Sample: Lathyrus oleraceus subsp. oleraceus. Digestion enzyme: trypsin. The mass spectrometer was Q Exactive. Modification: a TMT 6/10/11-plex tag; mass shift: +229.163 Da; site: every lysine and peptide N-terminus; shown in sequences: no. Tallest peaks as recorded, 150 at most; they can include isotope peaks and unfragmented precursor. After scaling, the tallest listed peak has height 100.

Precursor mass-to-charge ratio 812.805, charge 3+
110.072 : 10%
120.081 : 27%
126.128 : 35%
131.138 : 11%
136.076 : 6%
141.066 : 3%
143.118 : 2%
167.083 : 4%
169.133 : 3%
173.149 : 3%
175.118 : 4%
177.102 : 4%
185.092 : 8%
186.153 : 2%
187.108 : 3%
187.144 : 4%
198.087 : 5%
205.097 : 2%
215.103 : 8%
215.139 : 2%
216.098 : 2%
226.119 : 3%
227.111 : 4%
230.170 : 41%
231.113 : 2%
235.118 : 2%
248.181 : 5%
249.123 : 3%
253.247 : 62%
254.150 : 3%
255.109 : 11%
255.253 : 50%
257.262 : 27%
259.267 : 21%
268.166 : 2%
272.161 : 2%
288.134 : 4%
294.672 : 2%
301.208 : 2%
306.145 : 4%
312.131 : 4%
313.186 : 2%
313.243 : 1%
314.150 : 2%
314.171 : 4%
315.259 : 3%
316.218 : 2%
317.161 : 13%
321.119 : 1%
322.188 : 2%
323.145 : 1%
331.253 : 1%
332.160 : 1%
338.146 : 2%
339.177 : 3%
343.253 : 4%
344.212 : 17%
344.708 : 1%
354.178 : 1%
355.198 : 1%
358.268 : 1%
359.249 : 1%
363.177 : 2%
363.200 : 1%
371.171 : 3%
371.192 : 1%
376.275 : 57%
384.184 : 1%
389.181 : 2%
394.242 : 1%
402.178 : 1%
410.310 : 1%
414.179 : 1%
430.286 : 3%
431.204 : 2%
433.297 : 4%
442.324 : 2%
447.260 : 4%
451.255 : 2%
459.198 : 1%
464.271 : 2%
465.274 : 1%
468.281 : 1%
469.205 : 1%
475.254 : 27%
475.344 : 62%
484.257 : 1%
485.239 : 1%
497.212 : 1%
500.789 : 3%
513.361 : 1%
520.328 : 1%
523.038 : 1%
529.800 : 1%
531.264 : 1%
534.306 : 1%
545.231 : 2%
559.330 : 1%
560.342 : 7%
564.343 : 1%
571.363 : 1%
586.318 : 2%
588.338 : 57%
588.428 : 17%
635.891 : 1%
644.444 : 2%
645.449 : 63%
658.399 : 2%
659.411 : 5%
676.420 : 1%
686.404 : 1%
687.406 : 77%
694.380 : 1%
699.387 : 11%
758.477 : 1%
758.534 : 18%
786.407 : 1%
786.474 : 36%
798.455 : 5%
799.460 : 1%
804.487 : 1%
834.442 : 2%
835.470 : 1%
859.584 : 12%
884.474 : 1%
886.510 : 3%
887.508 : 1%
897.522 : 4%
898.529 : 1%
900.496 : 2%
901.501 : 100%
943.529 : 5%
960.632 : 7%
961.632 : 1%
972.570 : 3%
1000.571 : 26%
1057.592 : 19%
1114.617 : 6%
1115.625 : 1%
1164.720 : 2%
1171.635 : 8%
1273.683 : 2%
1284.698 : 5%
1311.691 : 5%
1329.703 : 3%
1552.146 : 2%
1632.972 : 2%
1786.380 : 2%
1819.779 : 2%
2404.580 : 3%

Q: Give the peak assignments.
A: y1 +K 376.275, y2 +V 475.344, y3 +I 588.428, y4 +G 645.449, y5 +L 758.534, y6 +T 859.584, y7 +T 960.632, y9 +GF 1164.720, b1 +N 344.212, b2 +M 475.254, b3 +L 588.338, b4 +V 687.406, b5 +V 786.474, b6 +D 901.501, b7 +V 1000.571, b8 +G 1057.592, b9 +G 1114.617, b10 +G 1171.635, b12 +TG 1329.703, y1-H2O 358.268, y1-NH3 359.249, y18-H2O^2 972.570, b6-NH3 884.474, b12-H2O 1311.691, a1 316.218, a2 447.260, a3 560.342, a4 659.411, a5 758.477, int. GF-CO 177.102, int. VD-CO 187.108, int. TL-CO 187.144, int. GGT-H2O 198.087, int. GF 205.097, int. VD 215.103, int. TL 215.139, int. GGT 216.098, int. FT-H2O 231.113, int. FT 249.123, int. TLG-H2O 254.150, int. TLG 272.161, int. TGF-H2O 288.134, int. TGF 306.145, int. VVD 314.171, int. VDVG 371.192, imm F 120.081, cleaved tag 230.170, reporter 126.128, reporter 131.138, y7 isotope 961.632, b9 isotope 1115.625

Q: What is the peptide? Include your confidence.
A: NMLVVDVGGGTGFTTLGIVK
Confidence: 0.99

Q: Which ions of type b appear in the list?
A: b1, b2, b3, b4, b5, b6, b7, b8, b9, b10 and b12.